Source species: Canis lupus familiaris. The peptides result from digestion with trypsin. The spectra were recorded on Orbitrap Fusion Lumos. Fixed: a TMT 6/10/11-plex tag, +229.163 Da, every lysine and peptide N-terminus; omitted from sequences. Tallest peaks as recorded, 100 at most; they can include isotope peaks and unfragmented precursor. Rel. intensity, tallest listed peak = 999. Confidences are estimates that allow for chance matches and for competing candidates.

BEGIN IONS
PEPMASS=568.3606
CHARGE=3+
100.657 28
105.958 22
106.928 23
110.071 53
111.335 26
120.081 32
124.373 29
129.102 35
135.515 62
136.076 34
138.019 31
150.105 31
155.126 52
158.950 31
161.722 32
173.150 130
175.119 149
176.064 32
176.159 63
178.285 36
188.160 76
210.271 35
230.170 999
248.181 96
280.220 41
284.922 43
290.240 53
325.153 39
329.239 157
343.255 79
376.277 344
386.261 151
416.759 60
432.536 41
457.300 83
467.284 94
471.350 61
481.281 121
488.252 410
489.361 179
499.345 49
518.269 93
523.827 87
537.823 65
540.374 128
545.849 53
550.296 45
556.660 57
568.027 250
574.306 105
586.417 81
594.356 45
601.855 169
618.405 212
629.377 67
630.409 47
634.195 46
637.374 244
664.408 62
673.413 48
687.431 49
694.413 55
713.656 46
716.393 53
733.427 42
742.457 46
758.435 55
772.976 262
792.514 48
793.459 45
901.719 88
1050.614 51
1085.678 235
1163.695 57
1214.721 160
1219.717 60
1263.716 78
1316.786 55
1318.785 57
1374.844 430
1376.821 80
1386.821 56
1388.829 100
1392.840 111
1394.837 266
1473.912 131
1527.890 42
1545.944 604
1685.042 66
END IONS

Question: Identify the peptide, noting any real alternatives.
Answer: VGINKDELK (prob. 99%)

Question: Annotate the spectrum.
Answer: y1 +K at 376.277; y2 +L at 489.361; y3 +E at 618.405; y4 +D at 733.427; y5++ +K at 545.849; y8 +GIN at 1374.844; b1 +V at 329.239; b2 +G at 386.261; b3 +I at 499.345; b6 +NKD at 1085.678; b7 +E at 1214.721; b8++ +L at 664.408; y6-NH3++ at 594.356; a3 at 471.350; intact tag at 230.170